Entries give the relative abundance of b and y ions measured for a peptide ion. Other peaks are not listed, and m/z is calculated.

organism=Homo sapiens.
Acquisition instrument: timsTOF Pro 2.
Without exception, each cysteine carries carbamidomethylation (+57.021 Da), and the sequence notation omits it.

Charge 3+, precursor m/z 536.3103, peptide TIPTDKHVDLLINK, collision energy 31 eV
261.156: 374 = y2
374.240: 69 = y3
476.285: 450 = y8++
487.324: 748 = y4
540.332: 344 = y9++
597.846: 313 = y10++
600.408: 573 = y5
648.370: 618 = y11++
696.896: 962 = y12++
715.435: 344 = y6
814.503: 481 = y7
951.562: 1000 = y8
1007.516: 145 = b9
1194.684: 290 = y10
1295.732: 573 = y11

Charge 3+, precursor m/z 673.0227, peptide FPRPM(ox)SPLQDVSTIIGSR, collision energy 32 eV
401.230: 464 = b3
432.257: 196 = y4
545.341: 348 = y5
593.290: 1000 = b10++
646.388: 920 = y6
686.340: 515 = b12++
732.350: 312 = b6
733.420: 435 = y7
832.489: 188 = y8
886.970: 659 = y16++
942.487: 239 = b8
947.516: 138 = y9
1075.574: 384 = y10
1185.572: 261 = b10

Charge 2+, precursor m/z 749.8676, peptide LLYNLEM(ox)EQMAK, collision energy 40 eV
227.175: 513 = b2
390.239: 529 = b3
477.249: 546 = y4
753.327: 1000 = y6
882.370: 597 = y7
995.454: 555 = y8
1109.497: 193 = y9
1272.560: 479 = y10
1385.644: 487 = y11

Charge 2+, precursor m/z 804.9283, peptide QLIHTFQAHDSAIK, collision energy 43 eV
533.293: 1000 = y5
670.352: 976 = y6
741.389: 631 = y7
1117.564: 821 = y10
1254.623: 583 = y11

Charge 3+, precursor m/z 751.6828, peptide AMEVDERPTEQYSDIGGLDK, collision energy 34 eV
203.085: 407 = b2
332.127: 1000 = b3
416.187: 380 = b7++
431.196: 539 = b4
432.245: 466 = y4
484.240: 471 = y9++
489.267: 271 = y5
546.223: 50 = b5
548.269: 276 = y10++
579.758: 466 = b10++
602.351: 434 = y6
612.791: 461 = y11++
643.788: 475 = b11++
675.265: 308 = b6
711.841: 448 = y13++
717.378: 434 = y7
725.319: 539 = b12++
789.892: 186 = y14++
804.410: 583 = y8
826.349: 317 = b14++
831.367: 136 = b7
854.413: 348 = y15++
911.926: 629 = y16++
961.461: 570 = y17++
967.473: 303 = y9
996.454: 195 = b18++
1025.982: 719 = y18++
1029.467: 244 = b9
1095.532: 208 = y10
1158.510: 149 = b10
1224.574: 330 = y11
1286.568: 235 = b11

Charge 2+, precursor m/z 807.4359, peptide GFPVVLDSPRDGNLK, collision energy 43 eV
302.150: 373 = b3
401.218: 472 = b4
431.261: 199 = y4
500.287: 590 = b5
546.288: 516 = y5
613.371: 435 = b6
728.398: 248 = b7
799.442: 516 = y7
815.430: 273 = b8
886.474: 354 = y8
1001.501: 1000 = y9
1114.585: 603 = y10
1183.611: 304 = b11
1213.654: 230 = y11
1354.675: 193 = b13
1409.775: 217 = y13

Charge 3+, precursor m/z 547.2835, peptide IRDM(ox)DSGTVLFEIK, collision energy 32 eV
260.197: 420 = y2
367.661: 548 = b6++
389.239: 732 = y3
532.255: 1000 = b4
536.308: 146 = y4
647.282: 57 = b5
649.392: 465 = y5
734.314: 204 = b6
748.460: 146 = y6
791.335: 478 = b7
849.508: 357 = y7
892.383: 376 = b8
906.529: 458 = y8
991.451: 522 = b9

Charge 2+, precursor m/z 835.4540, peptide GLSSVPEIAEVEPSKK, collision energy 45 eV
362.240: 904 = y3
444.245: 928 = b5
459.293: 699 = y4
687.404: 699 = y6
816.446: 976 = y7
887.483: 759 = y8
983.504: 325 = b10
1000.567: 361 = y9
1082.573: 1000 = b11
1226.663: 650 = y11
1325.731: 385 = y12

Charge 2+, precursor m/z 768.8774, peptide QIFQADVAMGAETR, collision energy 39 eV
242.150: 609 = b2
276.167: 572 = y2
389.218: 420 = b3
405.209: 645 = y3
476.246: 167 = y4
517.277: 370 = b4
533.268: 348 = y5
588.314: 1000 = b5
664.308: 804 = y6
703.341: 167 = b6
735.345: 877 = y7
802.409: 65 = b7
834.414: 413 = y8
873.446: 181 = b8
949.441: 558 = y9
1020.478: 420 = y10
1148.536: 65 = y11
1261.588: 174 = b12
1295.605: 435 = y12

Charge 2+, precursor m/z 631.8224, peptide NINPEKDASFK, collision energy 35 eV
228.134: 1000 = b2
452.250: 335 = y4
695.372: 261 = y6
921.468: 345 = y8
969.464: 212 = b9
1035.510: 320 = y9
1116.532: 256 = b10

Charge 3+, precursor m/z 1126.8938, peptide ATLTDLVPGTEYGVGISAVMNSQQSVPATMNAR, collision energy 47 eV
502.251: 855 = b5
615.335: 778 = b6
702.338: 978 = y13++
714.403: 1000 = b7
760.377: 867 = y7
811.456: 322 = b8
859.445: 533 = y8
946.477: 544 = y9
1074.536: 500 = y10
1098.568: 567 = b11
1289.627: 656 = y12
1333.139: 467 = y26++
1382.673: 767 = y27++

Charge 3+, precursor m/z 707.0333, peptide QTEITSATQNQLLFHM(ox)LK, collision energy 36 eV
359.156: 460 = b3
402.725: 212 = y6++
407.232: 522 = y3
459.267: 637 = y7++
472.240: 841 = b4
523.297: 664 = y8++
544.291: 734 = y4
573.288: 398 = b5
580.318: 292 = y9++
691.360: 469 = y5
694.871: 1000 = y11++
730.390: 513 = y12++
731.357: 682 = b7
773.906: 558 = y13++
804.444: 469 = y6
824.430: 912 = y14++
832.405: 80 = b8
880.972: 690 = y15++
917.528: 814 = y7
945.493: 991 = y16++
996.017: 478 = y17++
1045.586: 345 = y8
1074.506: 203 = b10
1159.629: 203 = y9
1202.565: 345 = b11
1287.688: 584 = y10
1388.735: 248 = y11

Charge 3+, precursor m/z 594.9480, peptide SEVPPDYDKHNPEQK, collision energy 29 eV
217.082: 239 = b2
316.150: 358 = b3
501.267: 298 = y4
579.781: 578 = y9++
615.310: 303 = y5
685.820: 307 = y11++
734.347: 1000 = y12++
752.369: 326 = y6
783.881: 431 = y13++
880.464: 367 = y7
1273.581: 275 = y10
1370.634: 138 = y11